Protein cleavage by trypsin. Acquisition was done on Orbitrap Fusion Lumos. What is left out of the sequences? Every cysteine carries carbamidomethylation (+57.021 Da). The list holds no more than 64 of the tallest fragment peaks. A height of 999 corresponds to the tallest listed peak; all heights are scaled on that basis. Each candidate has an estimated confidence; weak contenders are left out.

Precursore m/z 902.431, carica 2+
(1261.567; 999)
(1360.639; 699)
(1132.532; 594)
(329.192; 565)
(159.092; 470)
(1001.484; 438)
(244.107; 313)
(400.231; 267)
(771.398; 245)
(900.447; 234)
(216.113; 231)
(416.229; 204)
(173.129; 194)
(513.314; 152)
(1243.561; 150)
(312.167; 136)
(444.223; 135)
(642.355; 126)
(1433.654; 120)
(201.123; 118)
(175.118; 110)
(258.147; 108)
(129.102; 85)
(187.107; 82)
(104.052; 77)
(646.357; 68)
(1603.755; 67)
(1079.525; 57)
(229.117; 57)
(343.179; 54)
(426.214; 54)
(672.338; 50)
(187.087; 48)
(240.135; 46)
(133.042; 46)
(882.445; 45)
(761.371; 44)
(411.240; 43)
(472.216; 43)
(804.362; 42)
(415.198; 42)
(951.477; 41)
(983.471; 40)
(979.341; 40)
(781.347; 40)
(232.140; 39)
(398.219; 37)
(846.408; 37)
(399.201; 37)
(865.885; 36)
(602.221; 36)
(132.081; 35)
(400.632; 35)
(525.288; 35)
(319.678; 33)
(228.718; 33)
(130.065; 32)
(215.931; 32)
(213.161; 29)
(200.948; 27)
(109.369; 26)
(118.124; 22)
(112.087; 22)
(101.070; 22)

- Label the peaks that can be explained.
  y1 +R = 175.118, y2 +G = 232.140, y3 +P = 329.192, y4 +A = 400.231, y5 +L = 513.314, y6 +E = 642.355, y7 +E = 771.398, y8 +E = 900.447, y9 +T = 1001.484, y10 +M = 1132.532, y11 +E = 1261.567, y12 +V = 1360.639, y14 +GW = 1603.755, b2 +SL = 201.123, b3 +G = 258.147, b4 +W = 444.223, b6 +VE = 672.338, y3-NH3 = 312.167, y9-H2O = 983.471, y11-H2O = 1243.561, b3-H2O = 240.135, b4-H2O = 426.214, b5-H2O = 525.288, a2 = 173.129, a4 = 416.229, internal GW-CO = 216.113, internal VE = 229.117, internal GW = 244.107, internal WVE = 415.198, internal GWVE = 472.216, imm. M = 104.052, imm. R-NH3 = 112.087, imm. W = 159.092

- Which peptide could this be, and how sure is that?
  SLGWVEMTEEELAPGR
Probability: 0.99